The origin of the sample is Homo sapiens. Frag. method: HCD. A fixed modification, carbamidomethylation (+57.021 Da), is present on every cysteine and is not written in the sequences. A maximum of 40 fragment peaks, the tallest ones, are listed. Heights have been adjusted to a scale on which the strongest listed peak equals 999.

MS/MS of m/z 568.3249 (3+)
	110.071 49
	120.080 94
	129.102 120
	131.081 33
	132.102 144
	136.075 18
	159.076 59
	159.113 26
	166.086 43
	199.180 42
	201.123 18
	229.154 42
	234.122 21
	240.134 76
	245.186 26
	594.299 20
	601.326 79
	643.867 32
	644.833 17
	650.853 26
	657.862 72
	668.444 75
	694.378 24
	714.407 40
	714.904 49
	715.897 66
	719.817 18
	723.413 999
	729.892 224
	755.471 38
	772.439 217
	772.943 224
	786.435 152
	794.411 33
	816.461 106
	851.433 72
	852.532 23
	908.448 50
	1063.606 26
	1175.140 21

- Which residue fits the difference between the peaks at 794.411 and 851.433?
  It works out to 57.022, which fits glycine (G) (residue mass 57.021).

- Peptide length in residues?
  17 residues long.

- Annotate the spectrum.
  132.102 [y1], 245.186 [y2], 668.444 [y6], 755.471 [y7], 852.532 [y8], 1063.606 [y11], 723.413 [y14++], 772.943 [y15++], 816.461 [y16++], 159.076 [b2], 794.411 [b8], 851.433 [b9], 644.833 [b13++], 694.378 [b14++], 729.892 [b15++], 786.435 [b16++], 714.407 [y14-H2O++], 714.904 [y14-NH3++], 240.134 [b3-H2O], 131.081 [a2], 594.299 [internal-PREPGG]

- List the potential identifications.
  ASVPREPGGPSPRVAIL (99%)

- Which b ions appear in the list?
  b2, b8, b9, b13, b14, b15 and b16.

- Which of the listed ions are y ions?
  y1, y2, y6, y7, y8, y11, y14, y15 and y16.

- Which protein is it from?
  Phosphoribosylformylglycinamidine synthase (PFAS, O15067), residues 1052 to 1068.